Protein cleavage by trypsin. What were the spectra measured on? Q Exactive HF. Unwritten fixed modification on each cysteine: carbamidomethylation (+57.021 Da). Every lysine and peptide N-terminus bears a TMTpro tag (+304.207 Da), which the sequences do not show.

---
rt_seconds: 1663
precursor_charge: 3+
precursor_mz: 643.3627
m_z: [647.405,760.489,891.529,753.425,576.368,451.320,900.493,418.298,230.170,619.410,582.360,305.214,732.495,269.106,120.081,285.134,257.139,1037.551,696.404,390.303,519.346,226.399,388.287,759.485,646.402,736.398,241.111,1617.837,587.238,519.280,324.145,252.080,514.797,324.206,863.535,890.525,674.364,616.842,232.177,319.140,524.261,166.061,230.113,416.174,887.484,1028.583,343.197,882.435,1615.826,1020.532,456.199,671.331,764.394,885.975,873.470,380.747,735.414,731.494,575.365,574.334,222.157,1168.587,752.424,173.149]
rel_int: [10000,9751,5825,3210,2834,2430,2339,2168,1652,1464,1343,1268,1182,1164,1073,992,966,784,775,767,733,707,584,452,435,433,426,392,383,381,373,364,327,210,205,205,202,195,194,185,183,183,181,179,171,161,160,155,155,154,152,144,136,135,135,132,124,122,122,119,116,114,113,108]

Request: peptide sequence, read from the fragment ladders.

Precursor m/z 643.3627, charge 3+, neutral mass 1927.066 Da.

Here is the y series, read from the C-terminus and starting from water plus a proton (19.018):
y1 451.320: +432.302 = K(+304.21)
y2 582.360: +131.040 = M
y3 696.404: +114.044 = N
y4 753.425: +57.021 = G
y5 900.493: +147.068 = F
y6 1037.551: +137.058 = H
y7 1168.587: +131.036 = M
Last y -> MH+ (whole peptide): 759.49 = unidentified residues

b ladder as read from the N-terminus, with a proton (1.007) as the base:
b1 418.298: +417.291 = L/I with the terminal +304.21
b2 519.346: +101.048 = T
b3 576.368: +57.022 = G
b4 647.405: +71.037 = A
b5 760.489: +113.084 = L/I
b6 891.529: +131.040 = M
b7 1028.583: +137.054 = H

LTGAIMHFGNMK matches; calculated mass 1927.067 Da. The ladders do not distinguish L from I.

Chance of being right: 99%
Peak identities: y(1) 451.32, y(2) 582.36, y(3) 696.40, y(4) 753.43, y(5) 900.49, y(6) 1037.55, y(6)++ 519.28, y(7) 1168.59, b(1) 418.30, b(2) 519.35, b(3) 576.37, b(4) 647.41, b(5) 760.49, b(6) 891.53, b(7) 1028.58, b(7)++ 514.80, b(9)++ 616.84, y(4)-H2O 735.41, y(4)-NH3 736.40, y(6)-NH3 1020.53, a(1) 390.30, a(4) 619.41, a(5) 732.50, a(6) 863.54, int TGA 230.11, int MH-CO 241.11, int HF-CO 257.14, int MH 269.11, int HF 285.13, int FGN 319.14, int TGAI 343.20, int MHF 416.17, int HFGN 456.20, imm F 120.08, cleaved tag 305.21